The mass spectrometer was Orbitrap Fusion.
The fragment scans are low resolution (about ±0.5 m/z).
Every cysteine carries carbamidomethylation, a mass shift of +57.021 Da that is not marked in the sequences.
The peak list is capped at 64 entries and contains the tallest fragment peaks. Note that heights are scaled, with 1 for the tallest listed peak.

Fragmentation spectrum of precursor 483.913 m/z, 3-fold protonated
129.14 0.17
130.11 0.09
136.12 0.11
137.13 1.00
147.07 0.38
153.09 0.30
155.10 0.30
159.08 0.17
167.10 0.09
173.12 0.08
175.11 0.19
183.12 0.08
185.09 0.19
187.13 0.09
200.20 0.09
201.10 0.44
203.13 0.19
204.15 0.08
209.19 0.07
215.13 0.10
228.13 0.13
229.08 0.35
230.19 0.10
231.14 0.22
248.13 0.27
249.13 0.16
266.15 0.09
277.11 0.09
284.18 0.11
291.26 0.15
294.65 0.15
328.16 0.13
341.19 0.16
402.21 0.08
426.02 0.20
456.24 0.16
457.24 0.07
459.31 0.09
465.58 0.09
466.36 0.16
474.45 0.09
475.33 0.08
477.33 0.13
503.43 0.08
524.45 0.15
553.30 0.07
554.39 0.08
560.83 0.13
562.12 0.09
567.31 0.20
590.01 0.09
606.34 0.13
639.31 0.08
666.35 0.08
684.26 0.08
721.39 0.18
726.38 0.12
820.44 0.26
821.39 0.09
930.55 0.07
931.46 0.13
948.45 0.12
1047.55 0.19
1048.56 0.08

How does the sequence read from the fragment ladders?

Precursor m/z = 483.913, charge = 3+, neutral mass = 1448.717 Da.

Series: y; read from: C-terminus; start: water plus a proton (19.018):
y 155.10: +136.08 = an unresolved gap
y 284.18: +129.08 = E
y 341.19: +57.01 = G
y 477.33: +136.14 = an unresolved gap
y 606.34: +129.01 = E
y 721.39: +115.05 = D
y 820.44: +99.05 = V
y 948.45: +128.01 = K/Q
y 1047.55: +99.10 = V
Between the last y ion and the whole peptide (MH+): 402.17 = an unresolved gap

These singly charged ions give only part of the sequence: [402.17]V(K/Q)VDE[136.14]GE[136.08].

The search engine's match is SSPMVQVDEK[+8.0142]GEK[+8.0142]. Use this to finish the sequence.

- SSPM: calculated 402.157, observed 402.17
- K[+8.0142]: calculated 136.109, observed 136.14
- K[+8.0142]: calculated 136.109, observed 136.08
Its calculated mass is 1448.715 Da, and the precursor gives 1448.717.

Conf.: very strong, 99%
Peak annotations:
  137.13 y1-H2O
  147.07 a2
  155.10 y1
  175.11 b2
  266.15 y2-H2O
  284.18 y2
  341.19 y3
  459.31 y4-H2O
  477.33 y4
  524.45 y9^2+
  590.01 y10^2+
  606.34 y5
  639.31 b12-H2O^2+
  721.39 y6
  820.44 y7
  821.39 y7 13C
  930.55 y8-H2O
  931.46 y8-NH3
  948.45 y8
  1047.55 y9
  1048.56 y9 13C